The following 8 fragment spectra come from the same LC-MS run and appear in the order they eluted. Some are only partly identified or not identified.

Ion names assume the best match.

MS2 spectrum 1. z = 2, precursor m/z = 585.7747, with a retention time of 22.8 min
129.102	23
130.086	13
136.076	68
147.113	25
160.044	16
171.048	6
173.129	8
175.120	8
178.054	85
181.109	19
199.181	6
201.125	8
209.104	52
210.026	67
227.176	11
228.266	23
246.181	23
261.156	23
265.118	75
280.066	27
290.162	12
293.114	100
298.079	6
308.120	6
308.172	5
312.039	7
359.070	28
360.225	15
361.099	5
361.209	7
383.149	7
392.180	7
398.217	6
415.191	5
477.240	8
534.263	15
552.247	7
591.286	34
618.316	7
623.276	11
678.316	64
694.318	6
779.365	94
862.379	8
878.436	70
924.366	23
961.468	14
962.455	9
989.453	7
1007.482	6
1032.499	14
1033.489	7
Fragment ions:
147.113,y1
246.181,y2
361.209,y3
618.316,y6
862.379,y8
1032.499,y10
209.104,b2
308.172,b3
552.247,b5
623.276,b6
694.318,b7
924.366,b9
129.102,y1-H2O
130.086,y1-NH3
290.162,b3-H2O
181.109,a2
Match: HAVEDAADDVK picked at isotope +1
Estimated confidence: 0.90
Mods: none; Molecular formula: C48H76N14O20; Calculated monoisotopic mass: 1168.5360 Da

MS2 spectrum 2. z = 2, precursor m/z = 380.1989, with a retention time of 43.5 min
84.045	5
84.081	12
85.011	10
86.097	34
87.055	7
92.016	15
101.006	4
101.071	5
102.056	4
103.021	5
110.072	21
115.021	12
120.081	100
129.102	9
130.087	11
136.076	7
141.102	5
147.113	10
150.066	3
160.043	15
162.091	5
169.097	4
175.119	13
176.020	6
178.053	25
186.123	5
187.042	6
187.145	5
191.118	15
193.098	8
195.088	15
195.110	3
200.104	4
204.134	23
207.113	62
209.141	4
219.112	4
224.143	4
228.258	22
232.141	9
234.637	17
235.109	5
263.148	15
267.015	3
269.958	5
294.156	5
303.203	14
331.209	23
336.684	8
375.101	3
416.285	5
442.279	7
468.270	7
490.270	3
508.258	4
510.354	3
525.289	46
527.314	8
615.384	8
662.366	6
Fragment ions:
175.119,y1
232.141,y2
331.209,y3
468.270,y4
234.637,y4(2+)
525.289,y5
263.148,y5(2+)
336.684,y6(2+)
235.109,b2
508.258,y5-NH3
207.113,a2
195.088,GH internal
294.156,GHV internal
110.072,immonium H
120.081,immonium F
Match: SFGHVGR
Estimated confidence: 0.99
Mods: none; Molecular formula: C33H50N12O9; Calculated monoisotopic mass: 758.3824 Da

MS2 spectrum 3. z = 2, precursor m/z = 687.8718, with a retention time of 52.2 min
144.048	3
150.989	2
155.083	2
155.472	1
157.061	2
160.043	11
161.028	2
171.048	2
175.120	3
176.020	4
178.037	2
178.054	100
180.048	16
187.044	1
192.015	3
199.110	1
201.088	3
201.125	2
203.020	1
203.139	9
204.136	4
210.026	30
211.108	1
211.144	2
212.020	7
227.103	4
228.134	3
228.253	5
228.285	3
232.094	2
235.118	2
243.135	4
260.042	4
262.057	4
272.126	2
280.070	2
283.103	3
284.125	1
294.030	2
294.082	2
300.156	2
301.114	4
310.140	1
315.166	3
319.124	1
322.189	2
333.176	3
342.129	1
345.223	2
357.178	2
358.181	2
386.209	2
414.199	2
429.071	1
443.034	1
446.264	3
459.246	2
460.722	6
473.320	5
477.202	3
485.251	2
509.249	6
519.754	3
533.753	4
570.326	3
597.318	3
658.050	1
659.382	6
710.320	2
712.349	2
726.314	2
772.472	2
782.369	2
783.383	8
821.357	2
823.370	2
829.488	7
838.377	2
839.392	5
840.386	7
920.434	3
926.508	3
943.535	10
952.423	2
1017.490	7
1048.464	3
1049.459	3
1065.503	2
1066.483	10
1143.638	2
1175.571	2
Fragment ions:
204.136,y2
473.320,y4
659.382,y6
772.472,y7
829.488,y8
943.535,y9
1143.638,y11
232.094,b3
319.124,b4
570.326,y5-H2O
926.508,y9-NH3
301.114,b4-H2O
414.199,b5-H2O
Match: SGSSINGLADLRGK
Estimated confidence: 0.90
Mods: none; Molecular formula: C56H99N19O21; Calculated monoisotopic mass: 1373.7263 Da

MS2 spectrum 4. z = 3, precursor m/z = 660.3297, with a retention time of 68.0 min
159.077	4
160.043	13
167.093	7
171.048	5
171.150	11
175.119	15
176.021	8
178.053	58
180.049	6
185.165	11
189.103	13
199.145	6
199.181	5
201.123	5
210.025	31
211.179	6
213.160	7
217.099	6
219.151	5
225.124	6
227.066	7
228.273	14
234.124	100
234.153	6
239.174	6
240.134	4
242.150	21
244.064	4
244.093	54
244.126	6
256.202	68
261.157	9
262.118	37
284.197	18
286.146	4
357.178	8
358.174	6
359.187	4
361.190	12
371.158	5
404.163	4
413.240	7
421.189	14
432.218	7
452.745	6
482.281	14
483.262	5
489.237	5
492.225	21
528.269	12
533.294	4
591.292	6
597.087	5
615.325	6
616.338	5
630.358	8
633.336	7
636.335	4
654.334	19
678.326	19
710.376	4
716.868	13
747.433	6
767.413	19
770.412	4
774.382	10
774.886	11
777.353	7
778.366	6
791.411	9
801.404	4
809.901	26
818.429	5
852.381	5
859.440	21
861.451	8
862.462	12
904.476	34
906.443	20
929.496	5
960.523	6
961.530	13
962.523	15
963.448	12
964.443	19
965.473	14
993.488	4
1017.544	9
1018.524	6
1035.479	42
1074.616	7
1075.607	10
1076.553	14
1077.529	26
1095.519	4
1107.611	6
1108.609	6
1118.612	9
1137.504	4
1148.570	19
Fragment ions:
175.119,y1
482.281,y4
654.334,y6
767.413,y7
904.476,y8
452.745,y8(2+)
1017.544,y9
1118.612,y10
716.868,y13(2+)
774.382,y14(2+)
809.901,y15(2+)
859.440,y16(2+)
262.118,b2
361.190,b3
432.218,b4
615.325,y11-NH3(2+)
234.124,a2
244.093,ADG internal
357.178,LGDA internal
774.886,y14(2+) isotope
Match: [+57.0215]-GFVADGEQTLHLGDAVHR
Estimated confidence: 0.65

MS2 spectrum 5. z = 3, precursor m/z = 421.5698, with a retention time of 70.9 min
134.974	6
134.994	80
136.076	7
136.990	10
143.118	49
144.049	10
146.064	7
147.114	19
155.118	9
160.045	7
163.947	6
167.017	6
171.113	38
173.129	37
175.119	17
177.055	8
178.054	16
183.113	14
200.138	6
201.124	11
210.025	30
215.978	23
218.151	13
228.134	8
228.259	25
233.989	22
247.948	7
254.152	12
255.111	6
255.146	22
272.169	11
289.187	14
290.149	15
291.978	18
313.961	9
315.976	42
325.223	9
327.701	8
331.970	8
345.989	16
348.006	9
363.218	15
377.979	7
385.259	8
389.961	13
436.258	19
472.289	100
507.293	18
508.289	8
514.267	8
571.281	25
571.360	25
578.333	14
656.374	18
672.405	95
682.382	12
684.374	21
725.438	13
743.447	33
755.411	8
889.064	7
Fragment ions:
147.114,y1
218.151,y2
289.187,y3
436.258,y4
507.293,y5
254.152,y5(2+)
578.333,y6
514.267,b4
571.281,b5
684.374,b6
755.411,b7
201.124,y2-NH3
255.111,b2-NH3
656.374,a6
Match: DRIEGLAAFAAK picked at isotope +1
Estimated confidence: 0.99
Mods: none; Molecular formula: C56H92N16O17; Calculated monoisotopic mass: 1260.6826 Da

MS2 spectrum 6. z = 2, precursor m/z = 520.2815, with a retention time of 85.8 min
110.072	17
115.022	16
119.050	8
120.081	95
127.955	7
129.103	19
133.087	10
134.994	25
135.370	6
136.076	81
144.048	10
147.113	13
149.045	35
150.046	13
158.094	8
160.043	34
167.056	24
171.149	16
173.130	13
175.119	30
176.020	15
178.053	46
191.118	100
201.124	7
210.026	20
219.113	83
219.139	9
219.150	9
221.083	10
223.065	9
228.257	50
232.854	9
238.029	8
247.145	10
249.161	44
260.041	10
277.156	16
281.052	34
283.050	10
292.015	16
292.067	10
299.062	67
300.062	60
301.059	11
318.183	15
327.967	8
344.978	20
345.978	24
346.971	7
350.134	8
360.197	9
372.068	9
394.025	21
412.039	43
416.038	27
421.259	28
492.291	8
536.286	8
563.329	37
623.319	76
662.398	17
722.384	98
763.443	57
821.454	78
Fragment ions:
175.119,y1
421.259,y3
536.286,y4
623.319,y5
722.384,y6
821.454,y7
219.113,b2
318.183,b3
158.094,y1-NH3
191.118,a2
350.134,SDF internal
120.081,immonium F
Match: AFVVSDFVR
Estimated confidence: 0.99
Mods: none; Molecular formula: C49H74N12O13; Calculated monoisotopic mass: 1038.5498 Da

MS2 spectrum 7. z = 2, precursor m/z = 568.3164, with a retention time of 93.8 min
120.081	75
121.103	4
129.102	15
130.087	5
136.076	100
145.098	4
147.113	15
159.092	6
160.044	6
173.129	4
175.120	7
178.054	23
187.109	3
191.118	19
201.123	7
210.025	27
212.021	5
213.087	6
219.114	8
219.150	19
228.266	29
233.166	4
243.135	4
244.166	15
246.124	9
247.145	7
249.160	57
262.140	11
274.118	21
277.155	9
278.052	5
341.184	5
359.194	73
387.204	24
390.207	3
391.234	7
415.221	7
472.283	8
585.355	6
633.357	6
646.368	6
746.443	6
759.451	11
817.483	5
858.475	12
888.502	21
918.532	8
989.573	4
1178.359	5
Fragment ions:
147.113,y1
262.140,y2
359.194,y3
472.283,y4
858.475,y7
277.155,b2
129.102,y1-H2O
130.087,y1-NH3
341.184,y3-H2O
249.160,a2
173.129,LS-CO internal
201.123,LS internal
213.087,PD internal
246.124,SW-CO internal
274.118,SW internal
387.204,LSW internal
136.076,immonium Y
159.092,immonium W
Match: YLSWIIPDK picked at isotope +1
Estimated confidence: 0.99
Mods: none; Molecular formula: C56H83N11O14; Calculated monoisotopic mass: 1133.6121 Da

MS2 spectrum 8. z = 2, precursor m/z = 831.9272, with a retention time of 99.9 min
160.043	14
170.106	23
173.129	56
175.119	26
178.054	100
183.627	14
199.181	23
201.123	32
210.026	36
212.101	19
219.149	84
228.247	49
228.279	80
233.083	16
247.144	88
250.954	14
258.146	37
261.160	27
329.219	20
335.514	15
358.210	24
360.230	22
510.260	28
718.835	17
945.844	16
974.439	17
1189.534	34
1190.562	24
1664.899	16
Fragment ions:
510.260,y4
974.439,y8
1189.534,y10
247.144,b2
360.230,b3
219.149,a2
Match: VFLLTNSDYVFTDK picked at isotope +1
Estimated confidence: 0.90
Mods: none; Molecular formula: C78H116N16O24; Calculated monoisotopic mass: 1660.8348 Da

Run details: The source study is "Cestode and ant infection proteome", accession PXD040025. The sample originates from Temnothorax nylanderi. The study asks how the cestode Anomotaenia brevis changes its ant intermediate host Temnothorax nylanderi, which lives longer and changes behaviour and colour when infected. Haemolymph proteomes of infected ants and uninfected ants were compared to find parasite-secreted proteins and shifts in host proteins. The protein sample was treated with trypsin for digestion. Instrument = Q Exactive HF; fragmentation = HCD.